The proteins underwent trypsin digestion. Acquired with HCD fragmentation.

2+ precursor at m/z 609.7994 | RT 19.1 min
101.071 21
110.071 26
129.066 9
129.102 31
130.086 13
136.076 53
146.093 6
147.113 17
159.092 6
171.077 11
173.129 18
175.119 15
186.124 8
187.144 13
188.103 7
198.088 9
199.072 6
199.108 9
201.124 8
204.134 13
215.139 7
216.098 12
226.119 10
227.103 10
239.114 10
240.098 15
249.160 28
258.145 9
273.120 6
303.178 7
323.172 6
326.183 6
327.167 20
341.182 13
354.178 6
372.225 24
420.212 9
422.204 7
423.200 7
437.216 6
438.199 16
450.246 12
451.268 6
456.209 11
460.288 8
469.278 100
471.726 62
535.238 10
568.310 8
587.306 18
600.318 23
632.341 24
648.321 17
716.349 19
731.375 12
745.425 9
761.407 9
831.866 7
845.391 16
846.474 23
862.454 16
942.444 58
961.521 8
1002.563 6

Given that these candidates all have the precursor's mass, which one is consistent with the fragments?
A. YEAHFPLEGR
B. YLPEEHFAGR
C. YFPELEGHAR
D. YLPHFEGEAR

Answer: B, YLPEEHFAGR.

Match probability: 0.99
Identified fragments:
471.73 y8²⁺
942.44 y8
136.08 Imm-Y
249.16 a2
110.07 Imm-H
716.35 y6
587.31 y5
845.39 y7
175.12 y1
450.25 y4
423.20 y7²⁺
303.18 y3